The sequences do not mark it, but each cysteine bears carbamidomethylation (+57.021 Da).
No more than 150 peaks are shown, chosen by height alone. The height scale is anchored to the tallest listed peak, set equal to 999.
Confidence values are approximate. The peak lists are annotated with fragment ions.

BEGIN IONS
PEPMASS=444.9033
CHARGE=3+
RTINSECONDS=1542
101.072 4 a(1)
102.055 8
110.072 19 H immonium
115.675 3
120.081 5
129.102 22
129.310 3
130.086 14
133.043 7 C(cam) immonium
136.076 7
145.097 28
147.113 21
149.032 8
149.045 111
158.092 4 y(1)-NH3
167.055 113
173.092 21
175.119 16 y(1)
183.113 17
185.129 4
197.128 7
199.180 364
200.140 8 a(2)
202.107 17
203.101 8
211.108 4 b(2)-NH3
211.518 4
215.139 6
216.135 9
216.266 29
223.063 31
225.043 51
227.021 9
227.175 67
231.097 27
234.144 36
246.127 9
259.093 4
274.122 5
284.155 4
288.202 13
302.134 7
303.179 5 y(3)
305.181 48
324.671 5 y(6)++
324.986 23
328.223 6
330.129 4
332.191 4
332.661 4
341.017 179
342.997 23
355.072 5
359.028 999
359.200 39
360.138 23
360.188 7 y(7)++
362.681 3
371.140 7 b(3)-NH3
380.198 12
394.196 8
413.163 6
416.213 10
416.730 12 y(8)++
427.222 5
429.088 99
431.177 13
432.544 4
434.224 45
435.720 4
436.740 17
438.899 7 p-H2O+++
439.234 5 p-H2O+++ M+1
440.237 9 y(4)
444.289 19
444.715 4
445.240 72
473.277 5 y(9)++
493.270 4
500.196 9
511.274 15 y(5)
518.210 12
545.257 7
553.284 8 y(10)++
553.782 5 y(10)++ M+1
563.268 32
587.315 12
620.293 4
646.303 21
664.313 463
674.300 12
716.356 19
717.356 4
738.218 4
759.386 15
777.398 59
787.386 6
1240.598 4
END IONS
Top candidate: QVCLLAHAHGAR
Assignment confidence: high
PTMs: only the fixed ones; Precursor mass error: -0.0 ppm; Bonds covered: 9 of 11; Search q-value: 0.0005; From protein: L-threonine aldolase (Tha1, Q6XPS7); Organism: Mus musculus; Precursor neutral mass: 1331.688 Da; Order not shown by the fragments: Q1-V2, G10-A11

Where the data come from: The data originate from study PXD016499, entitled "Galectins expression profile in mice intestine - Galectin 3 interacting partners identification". The origin of the sample is Mus musculus. Sample details: strain: C57BL/6; material: jejunum enterocytes. Digest: trypsin. Fragmentation was done with HCD.